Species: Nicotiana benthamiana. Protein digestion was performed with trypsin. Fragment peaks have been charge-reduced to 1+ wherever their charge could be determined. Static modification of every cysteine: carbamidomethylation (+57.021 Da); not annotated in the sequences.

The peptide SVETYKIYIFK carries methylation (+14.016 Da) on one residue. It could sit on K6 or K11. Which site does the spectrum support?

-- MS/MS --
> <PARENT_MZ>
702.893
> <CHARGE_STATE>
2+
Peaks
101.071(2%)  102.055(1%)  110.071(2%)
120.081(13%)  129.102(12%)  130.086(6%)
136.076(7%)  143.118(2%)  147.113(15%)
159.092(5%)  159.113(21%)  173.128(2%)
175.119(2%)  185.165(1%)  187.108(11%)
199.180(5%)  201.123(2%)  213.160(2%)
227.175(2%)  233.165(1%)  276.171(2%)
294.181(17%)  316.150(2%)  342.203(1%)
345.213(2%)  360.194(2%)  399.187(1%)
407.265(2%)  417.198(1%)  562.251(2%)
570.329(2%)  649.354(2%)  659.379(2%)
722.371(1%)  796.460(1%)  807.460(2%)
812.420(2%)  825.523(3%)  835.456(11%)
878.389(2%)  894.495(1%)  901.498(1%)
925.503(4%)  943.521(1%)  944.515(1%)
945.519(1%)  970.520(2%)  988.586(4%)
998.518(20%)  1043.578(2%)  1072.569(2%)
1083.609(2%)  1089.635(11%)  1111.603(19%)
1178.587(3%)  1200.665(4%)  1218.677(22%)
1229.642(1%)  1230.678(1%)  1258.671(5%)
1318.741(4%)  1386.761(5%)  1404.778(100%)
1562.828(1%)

There is a fit between y2+ at 294.181, b8+ at 998.518 and b9+ at 1111.603 and K6, and none between y2+ at 294.181, b8+ at 998.518 and b9+ at 1111.603 and K11. Result: site K6, SVETYK(+14.02)IYIFK.

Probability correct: 0.90
Marked peaks:
- y1+, 147.11
- y2+, 294.18
- y3+, 407.27
- y4+, 570.33
- y6+, 825.52
- y7+, 988.59
- y8+, 1089.64
- y9+, 1218.68
- y10++, 659.38
- b2+, 187.11
- b3+, 316.15
- b4+, 417.20
- b6+, 722.37
- b7+, 835.46
- b8+, 998.52
- b9+, 1111.60
- b10+, 1258.67
- y1-H2O+, 129.10
- y1-NH3+, 130.09
- y2-H2O+, 276.17
- y9-H2O+, 1200.67
- b4-H2O+, 399.19
- b5-H2O+, 562.25
- a2+, 159.11
- a7+, 807.46
- a8+, 970.52
- a9+, 1083.61
- a10+, 1230.68
- precursor+, 1404.78
- immonium E, 102.06
- immonium F, 120.08
- immonium Y, 136.08